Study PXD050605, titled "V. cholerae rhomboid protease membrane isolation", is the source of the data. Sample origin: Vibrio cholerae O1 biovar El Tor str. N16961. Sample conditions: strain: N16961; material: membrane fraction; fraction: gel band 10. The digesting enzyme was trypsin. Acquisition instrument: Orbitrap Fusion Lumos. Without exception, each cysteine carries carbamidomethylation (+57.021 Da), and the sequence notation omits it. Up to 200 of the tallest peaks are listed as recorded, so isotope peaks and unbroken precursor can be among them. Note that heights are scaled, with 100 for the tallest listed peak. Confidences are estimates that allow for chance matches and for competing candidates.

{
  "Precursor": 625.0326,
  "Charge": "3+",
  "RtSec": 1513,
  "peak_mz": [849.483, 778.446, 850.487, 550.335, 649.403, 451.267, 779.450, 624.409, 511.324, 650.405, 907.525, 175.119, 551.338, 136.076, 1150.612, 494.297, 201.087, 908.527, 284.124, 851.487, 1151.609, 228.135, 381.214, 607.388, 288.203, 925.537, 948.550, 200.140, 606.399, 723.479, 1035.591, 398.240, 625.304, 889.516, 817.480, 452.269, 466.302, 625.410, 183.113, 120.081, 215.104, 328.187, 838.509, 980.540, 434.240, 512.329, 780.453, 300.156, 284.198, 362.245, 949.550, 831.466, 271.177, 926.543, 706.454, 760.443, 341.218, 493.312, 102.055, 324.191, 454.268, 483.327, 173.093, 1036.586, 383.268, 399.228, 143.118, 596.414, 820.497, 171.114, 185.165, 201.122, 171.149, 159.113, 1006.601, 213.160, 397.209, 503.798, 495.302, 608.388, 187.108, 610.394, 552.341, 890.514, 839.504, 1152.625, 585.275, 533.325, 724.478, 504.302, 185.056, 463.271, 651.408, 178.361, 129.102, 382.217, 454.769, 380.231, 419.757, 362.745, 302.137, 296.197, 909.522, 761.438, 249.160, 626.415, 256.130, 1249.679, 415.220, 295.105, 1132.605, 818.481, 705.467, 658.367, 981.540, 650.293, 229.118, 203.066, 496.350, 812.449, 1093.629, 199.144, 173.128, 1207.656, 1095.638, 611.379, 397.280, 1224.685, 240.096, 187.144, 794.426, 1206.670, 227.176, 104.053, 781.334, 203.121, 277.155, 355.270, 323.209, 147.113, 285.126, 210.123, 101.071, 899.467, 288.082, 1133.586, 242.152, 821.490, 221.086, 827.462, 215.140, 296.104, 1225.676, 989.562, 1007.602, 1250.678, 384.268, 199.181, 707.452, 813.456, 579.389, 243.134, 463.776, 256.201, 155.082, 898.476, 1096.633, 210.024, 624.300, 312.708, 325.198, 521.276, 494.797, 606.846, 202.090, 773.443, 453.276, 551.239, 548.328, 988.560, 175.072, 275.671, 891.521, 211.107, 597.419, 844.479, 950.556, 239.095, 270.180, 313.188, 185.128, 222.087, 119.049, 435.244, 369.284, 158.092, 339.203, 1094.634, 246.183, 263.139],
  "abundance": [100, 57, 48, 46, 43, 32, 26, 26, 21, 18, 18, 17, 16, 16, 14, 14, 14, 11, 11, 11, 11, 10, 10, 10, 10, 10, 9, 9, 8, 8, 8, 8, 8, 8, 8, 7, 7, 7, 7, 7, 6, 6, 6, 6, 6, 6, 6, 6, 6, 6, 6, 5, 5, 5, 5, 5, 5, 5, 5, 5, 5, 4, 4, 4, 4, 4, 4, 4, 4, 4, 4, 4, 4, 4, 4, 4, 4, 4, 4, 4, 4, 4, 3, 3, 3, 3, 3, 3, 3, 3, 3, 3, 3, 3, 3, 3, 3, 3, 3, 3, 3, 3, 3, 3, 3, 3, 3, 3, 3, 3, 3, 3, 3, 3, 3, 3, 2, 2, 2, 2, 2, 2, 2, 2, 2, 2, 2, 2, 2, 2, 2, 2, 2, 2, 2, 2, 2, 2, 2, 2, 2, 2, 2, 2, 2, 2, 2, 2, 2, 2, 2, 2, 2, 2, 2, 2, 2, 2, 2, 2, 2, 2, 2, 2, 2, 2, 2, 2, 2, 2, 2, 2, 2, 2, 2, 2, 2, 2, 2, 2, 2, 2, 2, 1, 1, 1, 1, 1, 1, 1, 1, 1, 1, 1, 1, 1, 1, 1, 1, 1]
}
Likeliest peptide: QVIGILVDSVAEVVYLR (prob. 0.99)
Modified residues: none; Calculated mass: 1872.0720 Da; Matched intensity: 77%; Backbone bonds with an ion: 15 of 16; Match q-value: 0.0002; Species: Vibrio cholerae; Order taken from the database: Q1-V2
Assignments: y7+ (849.483); y6+ (778.446); y7+ M+1 (850.487); y4+ (550.335); y5+ (649.403); y3+ (451.267); y6+ M+1 (779.450); b5+ (511.324); y5+ M+1 (650.405); b9-H2O+ (907.525); y1+ (175.119); y4+ M+1 (551.338); Imm-Y (136.076); y10+ (1150.612); b5-NH3+ (494.297); AE internal (201.087); b9-H2O+ M+1 (908.527); VDS-H2O internal (284.124); y7+ M+2 (851.487); y10+ M+1 (1151.609); b2+ (228.135); b4-NH3+ (381.214); b6-NH3+ (607.388); y2+ (288.203); b9+ (925.537); y8+ (948.550); a2+ (200.140); b6-H2O+ (606.399); b7+ (723.479); y9+ (1035.591); b4+ (398.240); y3+ M+1 (452.269); VD internal (215.104); LVD internal (328.187); b8+ (838.509); y3-NH3+ (434.240); b5+ M+1 (512.329); y6+ M+2 (780.453); VAE internal (300.156); IGI internal (284.198); y8+ M+1 (949.550); y7-H2O+ (831.466); y2-NH3+ (271.177); b9+ M+1 (926.543); b7-NH3+ (706.454); y6-H2O+ (760.443); b3+ (341.218); b5-H2O+ (493.312); Imm-E (102.055); b3-NH3+ (324.191); a5+ (483.327); AE-CO internal (173.093); y9+ M+1 (1036.586); VIGI internal (383.268); IG-CO internal (143.118); b8-H2O+ (820.497); IG internal (171.114); VI-CO internal (185.165); EV-CO internal (201.122); VV-CO internal (171.149); SV-CO internal (159.113); b10-H2O+ (1006.601); VI internal (213.160); b5-NH3+ M+1 (495.302); b6-NH3+ M+1 (608.388); SV internal (187.108); y4+ M+2 (552.341); b7+ M+1 (724.478); DS-H2O internal (185.056); y5+ M+2 (651.408); b4-NH3+ M+1 (382.217); b4-H2O+ (380.231); VDS internal (302.137); YL-CO internal (249.160); y11+ (1249.679); LVDS internal (415.220); y10-H2O+ (1132.605); b7-H2O+ (705.467); EV internal (229.118); DS internal (203.066); VV internal (199.144); b12-NH3+ (1207.656); b11+ (1095.638); IGIL internal (397.280); b12+ (1224.685); b12-H2O+ (1206.670); IL internal (227.176); YL internal (277.155); b3-H2O+ (323.209); VDS-H2O internal M+1 (285.126); b2-H2O+ (210.123); a1+ (101.071); y10-NH3+ (1133.586); b10-H2O+ M+1 (1007.602); y11+ M+1 (1250.678); VIGI internal M+1 (384.268); IL-CO internal (199.181); b7-NH3+ M+1 (707.452); b11+ M+1 (1096.633); AE internal M+1 (202.090); y3+ M+2 (453.276); DS-CO internal (175.072); y4++ (275.671); b2-NH3+ (211.107); y8+ M+2 (950.556); VIG internal (270.180); y3-NH3+ M+1 (435.244); y1-NH3+ (158.092); VY internal (263.139)
Apparently also in the isolation window: MVGAQYMLYGNLSSIVK, charge 3, m/z 625.32; its peaks: y1+ (147.113); y2+ (246.183); b6+ (650.293); b7+ (781.334); y8+ (817.480); y9+ (980.540); y10+ (1093.629)